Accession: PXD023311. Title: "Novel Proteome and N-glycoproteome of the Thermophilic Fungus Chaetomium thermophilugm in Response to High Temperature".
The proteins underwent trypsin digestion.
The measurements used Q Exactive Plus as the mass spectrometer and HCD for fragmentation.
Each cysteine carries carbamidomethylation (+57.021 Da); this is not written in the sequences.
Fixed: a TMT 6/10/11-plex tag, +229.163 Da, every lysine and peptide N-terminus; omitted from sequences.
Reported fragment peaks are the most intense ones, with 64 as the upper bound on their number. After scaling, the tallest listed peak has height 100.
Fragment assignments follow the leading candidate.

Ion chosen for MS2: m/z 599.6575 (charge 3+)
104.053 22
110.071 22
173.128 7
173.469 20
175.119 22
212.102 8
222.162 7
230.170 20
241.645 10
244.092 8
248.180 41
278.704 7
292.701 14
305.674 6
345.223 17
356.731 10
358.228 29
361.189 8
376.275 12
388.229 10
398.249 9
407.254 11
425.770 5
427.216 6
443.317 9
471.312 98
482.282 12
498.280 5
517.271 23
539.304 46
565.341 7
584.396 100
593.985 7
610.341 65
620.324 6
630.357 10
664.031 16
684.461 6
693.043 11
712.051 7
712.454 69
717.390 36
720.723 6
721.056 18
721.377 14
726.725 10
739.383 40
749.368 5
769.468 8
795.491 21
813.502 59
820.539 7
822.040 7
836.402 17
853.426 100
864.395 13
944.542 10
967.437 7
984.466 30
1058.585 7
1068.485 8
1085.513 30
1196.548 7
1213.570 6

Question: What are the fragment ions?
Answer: [(175.119, "y1+ +R"), (345.223, "y3+ +GI"), (482.282, "y4+ +H"), (241.645, "y4++"), (539.304, "y5+ +G"), (610.341, "y6+ +A"), (305.674, "y6++"), (739.383, "y7+ +E"), (853.426, "y8+ +N"), (427.216, "y8++"), (984.466, "y9+ +M"), (1085.513, "y10+ +T"), (1213.570, "y11+ +Q"), (358.228, "b1+ +Q"), (471.312, "b2+ +I"), (584.396, "b3+ +I"), (712.454, "b4+ +Q"), (813.502, "b5+ +T"), (944.542, "b6+ +M"), (1058.585, "b7+ +N"), (721.377, "y7-H2O+"), (361.189, "y7-H2O++"), (836.402, "y8-NH3+"), (967.437, "y9-NH3+"), (1068.485, "y10-NH3+"), (1196.548, "y11-NH3+"), (795.491, "b5-H2O+"), (443.317, "a2+"), (684.461, "a4+"), (593.985, "precursor-NH3+++"), (244.092, "internal NE"), (104.053, "immonium M"), (110.071, "immonium H"), (230.170, "intact tag")]

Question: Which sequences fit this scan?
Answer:
1. QIIQTMNEAGHGIR (0.99)

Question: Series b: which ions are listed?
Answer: b1, b2, b3, b4, b5, b6 and b7.

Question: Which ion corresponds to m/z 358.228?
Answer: m/z 358.228: b1+, the first residue (Q), charge 1+.

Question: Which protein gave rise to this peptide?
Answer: Uncharacterized protein (CTHT_0008470, G0S023, Chaetomium thermophilum), residues 478 to 491.

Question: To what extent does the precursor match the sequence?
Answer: Calc. m/z 599.6595, error -3.3 ppm.